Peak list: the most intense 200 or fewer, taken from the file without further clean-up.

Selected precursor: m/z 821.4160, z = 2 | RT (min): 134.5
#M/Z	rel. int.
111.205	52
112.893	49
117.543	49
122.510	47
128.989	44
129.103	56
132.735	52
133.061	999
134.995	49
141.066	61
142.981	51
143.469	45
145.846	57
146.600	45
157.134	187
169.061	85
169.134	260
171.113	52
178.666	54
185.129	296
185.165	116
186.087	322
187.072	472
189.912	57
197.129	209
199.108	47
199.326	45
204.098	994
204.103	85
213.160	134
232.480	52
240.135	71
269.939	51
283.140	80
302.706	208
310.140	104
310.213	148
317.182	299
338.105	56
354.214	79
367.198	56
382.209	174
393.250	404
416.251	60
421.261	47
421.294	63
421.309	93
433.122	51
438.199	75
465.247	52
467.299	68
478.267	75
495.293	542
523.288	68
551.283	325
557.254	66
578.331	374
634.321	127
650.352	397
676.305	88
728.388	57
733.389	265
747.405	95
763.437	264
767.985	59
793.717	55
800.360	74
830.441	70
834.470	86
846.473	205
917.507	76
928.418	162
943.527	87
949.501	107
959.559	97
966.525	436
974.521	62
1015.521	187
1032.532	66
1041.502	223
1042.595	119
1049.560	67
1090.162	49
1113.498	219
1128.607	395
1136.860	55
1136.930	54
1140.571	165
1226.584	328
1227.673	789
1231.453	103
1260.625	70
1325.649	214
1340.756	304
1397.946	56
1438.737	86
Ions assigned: y1 +N = 133.061, y2 +A = 204.098, y3 +I = 317.182, y4 +V = 416.251, y9 = 966.525, y11 +LT[Phospho] = 1260.625, b2 +GQ = 186.087, b3 +P = 283.140, b4 +V = 382.209, b5 +L = 495.293, b6 +T[Phospho] = 676.305, b10 = 1113.498, b11 +L = 1226.584, b12 +V = 1325.649, b13 +I = 1438.737, y2-NH3 = 187.072, y9-NH3 = 949.501, y10-H3PO4 = 1049.560, b2-NH3 = 169.061, b5-NH3 = 478.267, b6-H3PO4 = 578.331, b10-H3PO4 = 1015.521, b11-H3PO4 = 1128.607, b12-H3PO4 = 1227.673, b13-H3PO4 = 1340.756, a4 = 354.214, a5 = 467.299, internal IA-CO = 157.134, internal PV-CO = 169.134, internal IA = 185.129, internal VL-CO = 185.165, internal PV = 197.129, internal VL = 213.160, internal PPD = 310.140, internal PVL = 310.213, internal PPDQ = 438.199, internal PPDQL = 551.283, internal PPDQLV = 650.352
Suggested sequence: GQPVLT[Phospho]PPDQLVIAN [very high, 99%]
Chemical formula: C70H117N18O25P
Calculated mass: 1640.8175 Da
Precursor mass error: -0.0 ppm
Share of listed intensity explained: 67%
Bonds covered: 10 of 14
From protein: Protein kinase C alpha type (PRKCA, P17252)
Taxon: Homo sapiens
Precursor neutral mass: 1640.817 Da

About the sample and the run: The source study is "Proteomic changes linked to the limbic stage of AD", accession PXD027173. Sampled organism(s): Homo sapiens. Sample details: material: brain tissue, CA1 field of hippocampus; clinical group: Alzheimer's disease (Braak stage III-IV); extract: Fe(III)-IMAC phosphopeptide enrichment. Proteolytic enzyme: trypsin. Mass spectrometer Q Exactive HF, fragmentation HCD.